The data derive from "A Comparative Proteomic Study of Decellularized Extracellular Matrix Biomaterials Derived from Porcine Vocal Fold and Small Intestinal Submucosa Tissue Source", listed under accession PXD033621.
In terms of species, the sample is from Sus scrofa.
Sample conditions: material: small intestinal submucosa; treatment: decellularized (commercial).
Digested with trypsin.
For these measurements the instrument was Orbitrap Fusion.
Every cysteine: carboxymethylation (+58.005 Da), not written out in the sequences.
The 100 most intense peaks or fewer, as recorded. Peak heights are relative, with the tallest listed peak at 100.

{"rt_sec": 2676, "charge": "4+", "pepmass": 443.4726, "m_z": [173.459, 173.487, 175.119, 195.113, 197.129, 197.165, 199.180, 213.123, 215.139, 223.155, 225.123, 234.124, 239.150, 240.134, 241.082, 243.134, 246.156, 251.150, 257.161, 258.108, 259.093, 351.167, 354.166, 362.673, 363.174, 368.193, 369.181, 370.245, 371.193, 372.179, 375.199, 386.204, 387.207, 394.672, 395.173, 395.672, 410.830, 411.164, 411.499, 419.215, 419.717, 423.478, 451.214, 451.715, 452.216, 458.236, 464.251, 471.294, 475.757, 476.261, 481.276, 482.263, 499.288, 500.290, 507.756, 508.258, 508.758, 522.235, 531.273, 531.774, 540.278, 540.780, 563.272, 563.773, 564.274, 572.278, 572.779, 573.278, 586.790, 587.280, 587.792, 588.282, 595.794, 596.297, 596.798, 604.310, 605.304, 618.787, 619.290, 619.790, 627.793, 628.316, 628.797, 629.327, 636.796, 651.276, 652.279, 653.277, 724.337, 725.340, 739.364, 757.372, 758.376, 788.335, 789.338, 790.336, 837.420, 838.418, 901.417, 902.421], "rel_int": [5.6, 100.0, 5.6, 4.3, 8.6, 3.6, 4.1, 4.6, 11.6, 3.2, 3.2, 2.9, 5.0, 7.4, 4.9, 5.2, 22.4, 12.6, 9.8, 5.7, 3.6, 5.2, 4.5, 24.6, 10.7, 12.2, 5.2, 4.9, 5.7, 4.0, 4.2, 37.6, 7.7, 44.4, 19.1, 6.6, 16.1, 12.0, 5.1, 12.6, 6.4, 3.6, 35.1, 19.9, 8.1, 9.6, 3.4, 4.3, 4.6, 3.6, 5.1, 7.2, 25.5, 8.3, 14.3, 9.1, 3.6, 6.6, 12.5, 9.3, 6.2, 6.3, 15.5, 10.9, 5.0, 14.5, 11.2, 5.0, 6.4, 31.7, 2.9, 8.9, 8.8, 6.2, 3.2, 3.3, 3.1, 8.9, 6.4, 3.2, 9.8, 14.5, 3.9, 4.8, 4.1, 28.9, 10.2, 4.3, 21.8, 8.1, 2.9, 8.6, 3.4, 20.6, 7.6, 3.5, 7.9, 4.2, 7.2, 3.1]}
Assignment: KQELEEILHEM[Oxidation]EAR (confidence 99%)
Elemental formula: C74H123N21O27S
Precursor error: -0.3 ppm
Matched intensity: 73%
Backbone bonds with an ion: 12 of 13
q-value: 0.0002
Identified fragments: 175.119 = y1 | 215.139 = internal EL-CO | 223.155 = internal LH-CO | 225.123 = internal EL-H2O | 239.150 = b2-H2O | 240.134 = b2-NH3 | 241.082 = internal EE-H2O | 243.134 = internal EL | 246.156 = y2 | 251.150 = internal LH | 257.161 = b2 | 258.108 = internal QE | 259.093 = internal EE | 354.166 = internal ELE-H2O | 362.673 = y6-CH4SO++ | 363.174 = y6-CH4SO++ 13C | 368.193 = b3-H2O | 369.181 = b3-NH3 | 371.193 = internal QEL | 372.179 = internal ELE | 375.199 = y3 | 386.204 = b3 | 387.207 = b3 13C | 394.672 = y6++ | 395.173 = y6++ 13C | 395.672 = y6++ 13C2 | 419.215 = y7-CH4SO++ | 419.717 = y7-CH4SO++ 13C | 451.214 = y7++ | 451.715 = y7++ 13C | 452.216 = y7++ 13C2 | 458.236 = y4-CH4SO | 471.294 = a4 | 475.757 = y8-CH4SO++ | 476.261 = y8-CH4SO++ 13C | 481.276 = b4-H2O | 482.263 = b4-NH3 | 499.288 = b4 | 500.290 = b4 13C | 507.756 = y8++ | 508.258 = y8++ 13C | 508.758 = y8++ 13C2 | 522.235 = y4 | 540.278 = y9-CH4SO++ | 540.780 = y9-CH4SO++ 13C | 563.272 = y9-H2O++ | 563.773 = y9-H2O++ 13C | 564.274 = y9-H2O++ 13C2 | 572.278 = y9++ | 572.779 = y9++ 13C | 573.278 = y9++ 13C2 | 587.280 = y5-CH4SO | 588.282 = y5-CH4SO 13C | 627.793 = y10-H2O++ | 636.796 = y10++ | 651.276 = y5 | 652.279 = y5 13C | 653.277 = y5 13C2 | 724.337 = y6-CH4SO | 725.340 = y6-CH4SO 13C | 739.364 = b6-H2O | 757.372 = b6 | 758.376 = b6 13C | 788.335 = y6 | 789.338 = y6 13C | 790.336 = y6 13C2 | 837.420 = y7-CH4SO | 838.418 = y7-CH4SO 13C | 901.417 = y7 | 902.421 = y7 13C